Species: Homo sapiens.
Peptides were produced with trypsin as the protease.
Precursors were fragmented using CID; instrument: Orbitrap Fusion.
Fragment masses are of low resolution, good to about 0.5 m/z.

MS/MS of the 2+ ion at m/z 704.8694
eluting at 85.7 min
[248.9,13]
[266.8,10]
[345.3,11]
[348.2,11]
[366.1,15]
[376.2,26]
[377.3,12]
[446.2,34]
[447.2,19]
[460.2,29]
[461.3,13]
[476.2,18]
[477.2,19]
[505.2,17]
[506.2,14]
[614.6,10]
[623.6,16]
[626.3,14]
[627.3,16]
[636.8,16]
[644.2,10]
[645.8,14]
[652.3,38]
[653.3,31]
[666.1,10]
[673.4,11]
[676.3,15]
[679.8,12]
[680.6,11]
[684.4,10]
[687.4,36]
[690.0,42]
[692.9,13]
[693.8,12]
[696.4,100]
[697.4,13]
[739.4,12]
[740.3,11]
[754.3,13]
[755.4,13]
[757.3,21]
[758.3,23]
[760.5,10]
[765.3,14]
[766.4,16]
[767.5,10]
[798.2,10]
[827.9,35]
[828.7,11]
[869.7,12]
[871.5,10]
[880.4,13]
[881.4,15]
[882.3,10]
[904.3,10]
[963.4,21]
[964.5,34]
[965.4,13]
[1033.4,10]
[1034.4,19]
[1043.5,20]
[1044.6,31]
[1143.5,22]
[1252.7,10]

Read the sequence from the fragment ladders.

The precursor m/z of 704.8694 at charge 2+ translates to a neutral mass of 1407.724 Da.

Here is the y series, read from the C-terminus and starting from water plus a proton (19.018):
y1 376.2: +357.2 = K(+229.16)
y2 505.2: +129.0 = E
y3 652.3: +147.1 = F
y4 765.3: +113.0 = L/I
y5 880.4: +115.1 = D
y6 1043.5: +163.1 = Y
Step from the final y ion to the whole peptide (MH+): 365.2 = a gap that this step does not resolve

b-ion ladder, read starting at the N-terminus, from a single proton (1.007):
b(n) 366.1: +365.1 = a gap that this step does not resolve
b(n) 644.2: +278.1 = a gap, perhaps D + Y, or F + M, or M + M(+15.99)
b(n) 757.3: +113.1 = L/I
b(n) 904.3: +147.0 = F
b(n) 1033.4: +129.1 = E
The gap from the last b ion to the whole peptide (MH+, less water) is 357.3, which corresponds to K(+229.16)

These singly charged ions give only part of the sequence: {365.1}YDLFEK[+229.1629]. Leu and Ile weigh the same, so both are written L.

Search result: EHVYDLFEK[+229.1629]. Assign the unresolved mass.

EHV accounts for the 365.1 gap (calc. 365.170).
The peptide's calculated mass is 1407.724 Da.

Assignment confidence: high, 99%
Peak labels: 248.9 = b2-H2O | 348.2 = b3-H2O | 366.1 = b3 | 376.2 = y1 | 505.2 = y2 | 644.2 = b5 | 652.3 = y3 | 757.3 = b6 | 765.3 = y4 | 880.4 = y5 | 904.3 = b7 | 1033.4 = b8 | 1043.5 = y6